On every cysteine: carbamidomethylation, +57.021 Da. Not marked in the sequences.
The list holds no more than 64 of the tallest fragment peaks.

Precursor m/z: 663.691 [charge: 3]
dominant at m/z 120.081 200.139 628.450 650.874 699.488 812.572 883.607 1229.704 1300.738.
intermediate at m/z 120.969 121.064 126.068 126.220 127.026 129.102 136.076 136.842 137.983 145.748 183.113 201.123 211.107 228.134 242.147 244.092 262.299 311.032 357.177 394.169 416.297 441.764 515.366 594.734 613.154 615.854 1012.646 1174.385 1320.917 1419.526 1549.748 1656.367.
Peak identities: y3 at 416.30, y4 at 515.37, y5 at 628.45, y6 at 699.49, y7 at 812.57, y8 at 883.61, y9 at 1012.65, y11 at 1229.70, y12 at 1300.74, y12 2+ at 650.87, b2 at 228.13, b3 at 357.18, b2-NH3 at 211.11, a2 at 200.14, int. EN at 244.09, F immonium at 120.08
Leading candidate: NLENAFAGCEALALVLKR (confident)
Formula: C87H145N25O26S | Calculated monoisotopic mass: 1988.0513 Da | Matched intensity: 60% | Precursor neutral mass: 1988.051 Da | Residues the ladder does not order: N1-L2, N4-F6, G8-C9, L16-R18

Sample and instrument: Digest: trypsin. Mass spectrometer: Orbitrap Fusion.